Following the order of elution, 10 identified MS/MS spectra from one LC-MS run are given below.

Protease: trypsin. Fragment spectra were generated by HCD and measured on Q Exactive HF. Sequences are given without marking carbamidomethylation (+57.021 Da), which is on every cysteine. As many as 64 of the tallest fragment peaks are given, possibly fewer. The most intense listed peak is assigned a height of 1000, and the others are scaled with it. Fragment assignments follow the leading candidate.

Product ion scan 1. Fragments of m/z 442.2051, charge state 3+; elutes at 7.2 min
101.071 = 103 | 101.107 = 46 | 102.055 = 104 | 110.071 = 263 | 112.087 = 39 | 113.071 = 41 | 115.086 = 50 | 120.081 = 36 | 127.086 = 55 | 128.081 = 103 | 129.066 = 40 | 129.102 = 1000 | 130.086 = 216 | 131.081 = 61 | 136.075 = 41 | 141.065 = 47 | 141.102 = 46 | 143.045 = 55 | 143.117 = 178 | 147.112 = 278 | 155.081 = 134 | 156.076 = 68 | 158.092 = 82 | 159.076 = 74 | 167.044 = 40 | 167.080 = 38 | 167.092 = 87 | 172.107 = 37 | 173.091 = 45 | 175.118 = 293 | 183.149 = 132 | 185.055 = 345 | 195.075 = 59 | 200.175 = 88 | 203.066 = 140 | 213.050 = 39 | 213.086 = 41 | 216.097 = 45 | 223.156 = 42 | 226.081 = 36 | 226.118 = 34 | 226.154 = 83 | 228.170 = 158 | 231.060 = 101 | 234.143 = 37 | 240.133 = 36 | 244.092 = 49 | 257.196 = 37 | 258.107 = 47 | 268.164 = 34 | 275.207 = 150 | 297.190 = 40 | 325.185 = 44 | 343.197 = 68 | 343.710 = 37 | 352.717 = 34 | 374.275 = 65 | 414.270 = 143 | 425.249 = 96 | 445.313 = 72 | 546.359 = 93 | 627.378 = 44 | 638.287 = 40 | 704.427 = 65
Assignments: [(147.11, "y1"), (275.21, "y2"), (374.28, "y3"), (445.31, "y4"), (223.16, "y4^2"), (546.36, "y5"), (704.43, "y7"), (352.72, "y7^2"), (231.06, "b2"), (129.10, "y1-18"), (130.09, "y1-17"), (257.20, "y2-18"), (343.71, "y7-18^2"), (213.05, "b2-18"), (203.07, "a2"), (101.11, "immonium K"), (102.06, "immonium E")]
Shortlist:
  DDNEM[Oxidation]GTTAVKK - confident
Molecular formula: C52H89N15O23S

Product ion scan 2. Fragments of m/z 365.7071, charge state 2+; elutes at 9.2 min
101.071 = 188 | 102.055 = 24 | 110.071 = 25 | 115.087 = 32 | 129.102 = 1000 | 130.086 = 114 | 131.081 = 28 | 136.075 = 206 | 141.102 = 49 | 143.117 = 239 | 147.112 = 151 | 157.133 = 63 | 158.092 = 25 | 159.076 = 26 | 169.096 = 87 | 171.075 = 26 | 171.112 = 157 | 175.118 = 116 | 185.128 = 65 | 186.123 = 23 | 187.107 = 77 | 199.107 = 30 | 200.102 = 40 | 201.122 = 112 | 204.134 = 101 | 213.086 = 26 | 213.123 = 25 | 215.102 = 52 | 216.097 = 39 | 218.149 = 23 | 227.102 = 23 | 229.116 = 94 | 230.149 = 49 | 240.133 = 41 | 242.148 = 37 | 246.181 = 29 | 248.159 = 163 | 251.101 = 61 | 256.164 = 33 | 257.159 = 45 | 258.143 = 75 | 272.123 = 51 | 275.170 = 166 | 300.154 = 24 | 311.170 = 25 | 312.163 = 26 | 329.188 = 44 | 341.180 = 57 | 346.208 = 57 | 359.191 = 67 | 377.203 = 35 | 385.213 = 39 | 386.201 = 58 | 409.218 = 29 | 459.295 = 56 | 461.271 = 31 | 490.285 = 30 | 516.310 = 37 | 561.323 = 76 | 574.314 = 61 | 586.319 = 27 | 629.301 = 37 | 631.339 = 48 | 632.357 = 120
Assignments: [(147.11, "y1"), (204.13, "y2"), (275.17, "y3"), (346.21, "y4"), (516.31, "y6"), (631.34, "y7"), (215.10, "b2"), (129.10, "y1-18"), (130.09, "y1-17"), (186.12, "y2-18"), (257.16, "y3-18"), (258.14, "y3-17"), (187.11, "a2")]
Shortlist:
  VDVAAAGK - confident
Molecular formula: C31H55N9O11

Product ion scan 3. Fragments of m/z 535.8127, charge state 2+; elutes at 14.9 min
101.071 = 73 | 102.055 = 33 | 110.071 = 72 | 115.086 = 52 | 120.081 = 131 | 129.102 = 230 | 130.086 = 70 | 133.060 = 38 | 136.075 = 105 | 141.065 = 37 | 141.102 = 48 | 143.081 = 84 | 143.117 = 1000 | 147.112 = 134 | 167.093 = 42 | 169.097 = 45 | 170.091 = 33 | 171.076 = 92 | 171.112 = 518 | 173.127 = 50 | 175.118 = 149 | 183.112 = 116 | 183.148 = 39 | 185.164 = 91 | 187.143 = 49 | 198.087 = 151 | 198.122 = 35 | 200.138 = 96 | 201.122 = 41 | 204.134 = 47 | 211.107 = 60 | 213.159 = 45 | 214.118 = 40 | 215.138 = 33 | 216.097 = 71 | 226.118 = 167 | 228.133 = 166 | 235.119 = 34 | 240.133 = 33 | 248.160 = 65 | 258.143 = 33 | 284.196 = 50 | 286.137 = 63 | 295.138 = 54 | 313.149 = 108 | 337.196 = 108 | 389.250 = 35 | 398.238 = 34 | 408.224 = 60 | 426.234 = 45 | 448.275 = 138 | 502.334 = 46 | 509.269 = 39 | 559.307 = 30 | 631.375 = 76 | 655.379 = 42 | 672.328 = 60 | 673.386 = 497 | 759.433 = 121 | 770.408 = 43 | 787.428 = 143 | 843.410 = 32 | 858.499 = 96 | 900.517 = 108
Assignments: [(147.11, "y1"), (248.16, "y2"), (448.28, "y4"), (673.39, "y6"), (337.20, "y6^2"), (787.43, "y7"), (900.52, "y8"), (171.11, "b2"), (284.20, "b3"), (398.24, "b4"), (129.10, "y1-18"), (130.09, "y1-17"), (559.31, "y5-17"), (655.38, "y6-18"), (770.41, "y7-17"), (143.12, "a2"), (173.13, "SL-28 internal"), (183.11, "SL-18 internal"), (185.16, "VL-28 internal"), (187.14, "LT-28 internal"), (198.09, "QS-18 internal"), (198.12, "PQ-28 internal"), (200.14, "LN-28 internal"), (201.12, "SL internal"), (213.16, "VL internal"), (215.14, "LT internal"), (216.10, "QS internal"), (226.12, "PQ internal"), (228.13, "LN internal"), (295.14, "PQS-18 internal"), (313.15, "PQS internal"), (426.23, "PQSL internal"), (101.07, "immonium Q")]
Shortlist:
  AVLNPQSLTK - confident
Molecular formula: C47H83N13O15

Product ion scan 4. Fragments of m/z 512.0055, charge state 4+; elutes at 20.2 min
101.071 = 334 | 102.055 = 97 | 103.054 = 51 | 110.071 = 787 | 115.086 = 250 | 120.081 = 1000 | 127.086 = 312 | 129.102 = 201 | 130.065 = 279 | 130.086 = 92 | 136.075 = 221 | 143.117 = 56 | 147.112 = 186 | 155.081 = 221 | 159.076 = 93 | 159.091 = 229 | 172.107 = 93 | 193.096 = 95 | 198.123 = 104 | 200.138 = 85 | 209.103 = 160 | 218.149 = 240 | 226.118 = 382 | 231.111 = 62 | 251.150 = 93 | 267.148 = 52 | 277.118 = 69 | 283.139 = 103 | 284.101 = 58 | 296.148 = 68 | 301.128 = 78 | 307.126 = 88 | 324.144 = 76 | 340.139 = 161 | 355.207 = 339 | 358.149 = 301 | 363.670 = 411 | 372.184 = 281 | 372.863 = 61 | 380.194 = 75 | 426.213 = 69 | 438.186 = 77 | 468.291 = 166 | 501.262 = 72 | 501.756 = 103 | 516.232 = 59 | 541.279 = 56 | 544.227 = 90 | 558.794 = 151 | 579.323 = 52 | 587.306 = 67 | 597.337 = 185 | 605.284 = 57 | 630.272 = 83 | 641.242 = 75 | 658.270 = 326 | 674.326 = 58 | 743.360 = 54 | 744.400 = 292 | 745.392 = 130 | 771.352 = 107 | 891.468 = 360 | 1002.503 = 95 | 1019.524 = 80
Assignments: [(147.11, "y1"), (218.15, "y2"), (355.21, "y3"), (468.29, "y4"), (597.34, "y5"), (744.40, "y6"), (891.47, "y7"), (1019.52, "y8"), (558.79, "y9^2"), (372.86, "y9^3"), (587.31, "y10^2"), (501.26, "y13^3"), (358.15, "b3"), (544.23, "b4"), (658.27, "b5"), (771.35, "b6"), (129.10, "y1-18"), (130.09, "y1-17"), (200.14, "y2-18"), (579.32, "y5-18"), (1002.50, "y8-17"), (501.76, "y8-17^2"), (340.14, "b3-18"), (641.24, "b5-17"), (193.10, "a2"), (516.23, "a4"), (630.27, "a5"), (743.36, "a6"), (127.09, "GP-28 internal"), (155.08, "GP internal"), (159.08, "TG internal"), (198.12, "PQ-28 internal"), (209.10, "HA internal"), (226.12, "PQ internal"), (251.15, "LH internal"), (277.12, "FE internal"), (283.14, "GPQ internal"), (296.15, "HW-28 internal"), (301.13, "YH internal"), (324.14, "HW internal"), (380.19, "ELH internal"), (438.19, "HWN internal"), (101.07, "immonium Q"), (102.06, "immonium E"), (110.07, "immonium H"), (120.08, "immonium F"), (136.08, "immonium Y"), (159.09, "immonium W")]
Shortlist:
  GYHWNITGPQFFELHAK - confident
Molecular formula: C98H133N25O24

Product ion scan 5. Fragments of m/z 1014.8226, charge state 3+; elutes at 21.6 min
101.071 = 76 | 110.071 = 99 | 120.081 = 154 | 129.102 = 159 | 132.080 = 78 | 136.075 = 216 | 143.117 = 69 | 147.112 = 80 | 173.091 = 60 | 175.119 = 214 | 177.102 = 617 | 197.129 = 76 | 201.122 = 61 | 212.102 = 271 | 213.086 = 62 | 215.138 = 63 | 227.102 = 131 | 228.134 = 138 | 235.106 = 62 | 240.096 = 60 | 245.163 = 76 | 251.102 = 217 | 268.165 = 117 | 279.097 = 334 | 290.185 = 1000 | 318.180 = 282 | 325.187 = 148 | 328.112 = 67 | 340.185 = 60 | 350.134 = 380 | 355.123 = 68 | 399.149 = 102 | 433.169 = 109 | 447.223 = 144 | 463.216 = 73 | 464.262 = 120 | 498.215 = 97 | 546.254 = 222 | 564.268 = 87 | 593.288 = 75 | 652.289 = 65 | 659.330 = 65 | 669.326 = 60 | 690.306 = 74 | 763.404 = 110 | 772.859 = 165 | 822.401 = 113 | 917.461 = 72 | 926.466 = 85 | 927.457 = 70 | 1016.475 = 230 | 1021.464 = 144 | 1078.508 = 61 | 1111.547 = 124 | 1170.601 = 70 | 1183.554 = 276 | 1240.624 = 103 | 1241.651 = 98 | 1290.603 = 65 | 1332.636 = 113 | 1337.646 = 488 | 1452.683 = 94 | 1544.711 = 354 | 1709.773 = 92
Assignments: [(175.12, "y1"), (917.46, "y8"), (1332.64, "y12"), (1544.71, "y14"), (772.86, "y14^2"), (822.40, "y15^2"), (1021.46, "y19^2"), (1183.55, "y22^2"), (279.10, "b2"), (350.13, "b3"), (463.22, "b4"), (564.27, "b5"), (546.25, "b5-18"), (659.33, "b6-18"), (251.10, "a2"), (268.17, "AVP internal"), (325.19, "LPN internal"), (328.11, "PDD internal"), (399.15, "PDDA internal"), (498.22, "PDDAV internal"), (652.29, "PNLPDD internal"), (136.08, "immonium Y")]
Shortlist:
  DYALTLPNLPDDAVPDGKDDSENLEVAR - fairly confident
Molecular formula: C130H204N34O50

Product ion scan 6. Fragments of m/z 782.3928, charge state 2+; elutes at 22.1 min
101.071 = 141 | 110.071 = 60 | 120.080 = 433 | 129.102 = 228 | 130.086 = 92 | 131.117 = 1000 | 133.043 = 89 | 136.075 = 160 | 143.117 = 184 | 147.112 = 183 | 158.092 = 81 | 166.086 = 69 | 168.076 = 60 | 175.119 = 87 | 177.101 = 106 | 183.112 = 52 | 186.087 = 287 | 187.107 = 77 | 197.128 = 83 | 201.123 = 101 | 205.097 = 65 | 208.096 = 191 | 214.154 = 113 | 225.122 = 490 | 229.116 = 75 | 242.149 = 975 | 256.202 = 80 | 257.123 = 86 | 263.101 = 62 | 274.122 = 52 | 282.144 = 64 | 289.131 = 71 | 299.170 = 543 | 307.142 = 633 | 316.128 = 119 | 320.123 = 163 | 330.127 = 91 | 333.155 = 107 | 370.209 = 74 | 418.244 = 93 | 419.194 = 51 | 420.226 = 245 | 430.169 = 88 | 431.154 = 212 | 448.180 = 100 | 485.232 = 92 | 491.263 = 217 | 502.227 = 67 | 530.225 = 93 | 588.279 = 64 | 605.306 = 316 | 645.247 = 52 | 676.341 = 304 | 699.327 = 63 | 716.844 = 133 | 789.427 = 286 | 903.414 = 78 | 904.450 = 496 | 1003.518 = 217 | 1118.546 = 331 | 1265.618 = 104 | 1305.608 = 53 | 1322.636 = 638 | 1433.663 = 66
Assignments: [(147.11, "y1"), (307.14, "y2"), (420.23, "y3"), (491.26, "y4"), (605.31, "y5"), (676.34, "y6"), (789.43, "y7"), (904.45, "y8"), (1003.52, "y9"), (1118.55, "y10"), (1265.62, "y11"), (1322.64, "y12"), (242.15, "b2"), (299.17, "b3"), (129.10, "y1-18"), (130.09, "y1-17"), (289.13, "y2-18"), (588.28, "y5-17"), (1305.61, "y12-17"), (1433.66, "y13-17"), (716.84, "y13-18^2"), (225.12, "b2-17"), (282.14, "b3-17"), (214.15, "a2"), (158.09, "QG-28 internal"), (177.10, "GF-28 internal"), (186.09, "QG internal"), (201.12, "DL-28 internal"), (205.10, "GF internal"), (229.12, "DL internal"), (257.12, "ANA internal"), (263.10, "FD internal"), (274.12, "LC internal"), (320.12, "GFD internal"), (330.13, "DVD internal"), (333.16, "QGF internal"), (370.21, "LANA internal"), (419.19, "GFDV internal"), (448.18, "QGFD internal"), (101.07, "immonium Q"), (120.08, "immonium F"), (133.04, "immonium C(cam)")]
Shortlist:
  IQGFDVDLANALCK - confident
Molecular formula: C68H110N18O22S

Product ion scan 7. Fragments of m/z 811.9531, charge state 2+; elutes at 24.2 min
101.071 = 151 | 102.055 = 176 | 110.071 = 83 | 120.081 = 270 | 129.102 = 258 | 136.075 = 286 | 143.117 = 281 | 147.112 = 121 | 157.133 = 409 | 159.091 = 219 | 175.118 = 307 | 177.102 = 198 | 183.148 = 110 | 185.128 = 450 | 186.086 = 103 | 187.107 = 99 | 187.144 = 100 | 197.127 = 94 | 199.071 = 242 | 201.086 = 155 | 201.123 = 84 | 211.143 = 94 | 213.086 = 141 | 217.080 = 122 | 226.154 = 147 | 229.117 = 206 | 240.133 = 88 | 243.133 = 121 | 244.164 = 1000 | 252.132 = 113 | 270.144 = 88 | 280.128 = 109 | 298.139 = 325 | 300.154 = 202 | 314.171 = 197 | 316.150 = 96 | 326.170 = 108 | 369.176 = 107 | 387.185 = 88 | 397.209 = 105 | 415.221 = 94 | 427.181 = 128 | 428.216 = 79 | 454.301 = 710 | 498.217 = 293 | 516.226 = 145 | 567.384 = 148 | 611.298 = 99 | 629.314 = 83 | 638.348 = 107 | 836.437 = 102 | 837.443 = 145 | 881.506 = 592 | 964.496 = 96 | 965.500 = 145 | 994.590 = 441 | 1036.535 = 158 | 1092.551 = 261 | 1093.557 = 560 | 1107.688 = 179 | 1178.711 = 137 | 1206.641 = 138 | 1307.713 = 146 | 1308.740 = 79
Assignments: [(147.11, "y1"), (244.16, "y2"), (454.30, "y4"), (567.38, "y5"), (881.51, "y8"), (994.59, "y9"), (1178.71, "y11"), (217.08, "b2"), (316.15, "b3"), (516.23, "b5"), (629.31, "b6"), (129.10, "y1-18"), (226.15, "y2-18"), (199.07, "b2-18"), (298.14, "b3-18"), (427.18, "b4-18"), (498.22, "b5-18"), (611.30, "b6-18"), (102.06, "a1"), (300.15, "VEA internal"), (314.17, "EAI internal"), (387.19, "SVEA internal"), (428.22, "LGQE internal"), (101.07, "immonium Q")]
Shortlist:
  ESVEAILGQELPLPK - confident
Molecular formula: C73H123N17O24

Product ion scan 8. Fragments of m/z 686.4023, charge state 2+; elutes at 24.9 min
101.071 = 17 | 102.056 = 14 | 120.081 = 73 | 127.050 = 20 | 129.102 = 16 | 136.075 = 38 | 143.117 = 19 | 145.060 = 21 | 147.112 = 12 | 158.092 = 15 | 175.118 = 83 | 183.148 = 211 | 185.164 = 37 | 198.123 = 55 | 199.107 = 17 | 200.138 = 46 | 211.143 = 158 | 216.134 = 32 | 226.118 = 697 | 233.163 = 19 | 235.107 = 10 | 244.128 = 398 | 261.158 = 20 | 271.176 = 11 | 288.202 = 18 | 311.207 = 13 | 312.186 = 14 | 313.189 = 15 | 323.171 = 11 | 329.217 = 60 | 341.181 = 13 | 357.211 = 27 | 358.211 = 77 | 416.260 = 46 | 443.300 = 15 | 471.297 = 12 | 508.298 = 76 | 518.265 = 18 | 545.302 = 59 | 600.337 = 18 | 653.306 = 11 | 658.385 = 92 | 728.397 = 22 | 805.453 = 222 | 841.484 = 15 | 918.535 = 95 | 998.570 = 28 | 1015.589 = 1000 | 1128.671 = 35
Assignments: [(175.12, "y1"), (288.20, "y2"), (416.26, "y3"), (545.30, "y4"), (658.39, "y5"), (805.45, "y6"), (918.54, "y7"), (1015.59, "y8"), (508.30, "y8^2"), (1128.67, "y9"), (145.06, "b2"), (244.13, "b3"), (357.21, "b4"), (158.09, "y1-17"), (271.18, "y2-17"), (998.57, "y8-17"), (127.05, "b2-18"), (226.12, "b3-18"), (216.13, "a3"), (329.22, "a4"), (183.15, "IP-28 internal"), (211.14, "IP internal"), (233.16, "LF-28 internal"), (261.16, "LF internal"), (358.21, "PLF internal"), (471.30, "IPLF internal"), (600.34, "PLFIE internal"), (728.40, "PLFIEQ internal"), (101.07, "immonium Q"), (102.06, "immonium E"), (120.08, "immonium F")]
Shortlist:
  GSVIPLFIEQIR - confident
Molecular formula: C64H106N16O17

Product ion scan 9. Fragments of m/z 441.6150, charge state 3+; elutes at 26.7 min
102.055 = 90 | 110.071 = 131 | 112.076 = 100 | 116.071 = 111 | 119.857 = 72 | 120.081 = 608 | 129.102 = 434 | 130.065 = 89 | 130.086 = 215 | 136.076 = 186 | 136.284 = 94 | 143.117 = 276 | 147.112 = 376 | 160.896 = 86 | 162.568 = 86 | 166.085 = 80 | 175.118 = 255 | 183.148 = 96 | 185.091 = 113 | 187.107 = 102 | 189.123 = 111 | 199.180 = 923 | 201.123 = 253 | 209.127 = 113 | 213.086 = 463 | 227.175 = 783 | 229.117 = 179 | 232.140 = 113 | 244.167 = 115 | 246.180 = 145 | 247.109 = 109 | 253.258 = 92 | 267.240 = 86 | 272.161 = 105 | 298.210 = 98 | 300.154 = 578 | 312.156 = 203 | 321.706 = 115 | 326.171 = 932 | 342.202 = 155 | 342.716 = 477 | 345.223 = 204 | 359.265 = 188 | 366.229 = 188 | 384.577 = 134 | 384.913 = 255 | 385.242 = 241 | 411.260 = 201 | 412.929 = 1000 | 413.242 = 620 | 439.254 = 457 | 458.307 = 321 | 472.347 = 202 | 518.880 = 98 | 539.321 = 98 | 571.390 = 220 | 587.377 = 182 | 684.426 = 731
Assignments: [(147.11, "y1"), (246.18, "y2"), (359.27, "y3"), (472.35, "y4"), (587.38, "y5"), (684.43, "y6"), (342.72, "y6^2"), (227.18, "b2"), (298.21, "b3"), (413.24, "b4"), (129.10, "y1-18"), (130.09, "y1-17"), (199.18, "a2"), (385.24, "a4"), (300.15, "IAD internal"), (326.17, "LPD internal"), (342.20, "DIL internal"), (439.25, "DILP internal")]
Shortlist:
  LIADILPDLLVK - confident
Molecular formula: C63H111N13O17

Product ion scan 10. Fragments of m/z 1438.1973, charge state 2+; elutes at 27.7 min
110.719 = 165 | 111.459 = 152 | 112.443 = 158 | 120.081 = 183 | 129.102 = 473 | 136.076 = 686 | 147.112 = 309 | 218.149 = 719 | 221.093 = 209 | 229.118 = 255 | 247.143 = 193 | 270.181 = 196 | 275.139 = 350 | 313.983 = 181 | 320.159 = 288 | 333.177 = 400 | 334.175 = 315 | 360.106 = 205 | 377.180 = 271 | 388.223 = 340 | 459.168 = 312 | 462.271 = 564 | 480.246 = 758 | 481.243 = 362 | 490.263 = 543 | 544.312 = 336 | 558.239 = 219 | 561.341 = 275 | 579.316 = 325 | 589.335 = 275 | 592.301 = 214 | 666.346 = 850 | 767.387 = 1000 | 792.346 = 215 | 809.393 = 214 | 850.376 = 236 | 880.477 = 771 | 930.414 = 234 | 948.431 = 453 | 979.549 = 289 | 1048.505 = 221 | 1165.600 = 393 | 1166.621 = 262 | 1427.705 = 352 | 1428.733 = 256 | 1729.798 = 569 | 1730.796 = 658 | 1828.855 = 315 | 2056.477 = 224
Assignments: [(147.11, "y1"), (218.15, "y2"), (333.18, "y3"), (480.25, "y4"), (579.32, "y5"), (666.35, "y6"), (767.39, "y7"), (880.48, "y8"), (979.55, "y9"), (1165.60, "y11"), (270.18, "b3"), (490.26, "b5"), (589.34, "b6"), (948.43, "b9"), (930.41, "b9-18"), (129.10, "a2"), (462.27, "a5"), (561.34, "a6"), (221.09, "GY internal"), (229.12, "VE internal"), (247.14, "VF internal"), (320.16, "GYV internal"), (334.18, "LGY internal"), (360.11, "EDD internal"), (120.08, "immonium F"), (136.08, "immonium Y")]
Shortlist:
  GVLGYVEDDVVSTDFNGEVLTSVFDAK - confident
Molecular formula: C128H195N29O46